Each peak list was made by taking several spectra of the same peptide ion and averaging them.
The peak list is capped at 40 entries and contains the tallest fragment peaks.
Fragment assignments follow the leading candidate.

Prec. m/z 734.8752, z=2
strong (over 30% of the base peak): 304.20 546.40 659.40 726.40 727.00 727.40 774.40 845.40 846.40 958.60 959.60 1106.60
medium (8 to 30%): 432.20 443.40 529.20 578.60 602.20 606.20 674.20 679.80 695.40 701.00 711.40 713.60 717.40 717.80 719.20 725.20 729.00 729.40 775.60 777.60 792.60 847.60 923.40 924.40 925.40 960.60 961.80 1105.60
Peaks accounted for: 304.20 (y2) | 432.20 (y3) | 529.20 (y4-NH3) | 546.40 (y4) | 659.40 (y5) | 695.40 (b6) | 774.40 (y6) | 775.60 (y6 isotope) | 845.40 (y7) | 846.40 (y7 isotope) | 923.40 (b8) | 958.60 (y8) | 959.60 (y8 isotope) | 1105.60 (y9)
Rank 1: YSLFLADINQER - near certain
Mods: none
Formula: C66H101N17O21
Share of listed intensity explained: 50%

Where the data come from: Species sampled: Danio rerio. Fragmentation: CID. Fragments were measured at unit resolution, so match them within 0.5 m/z.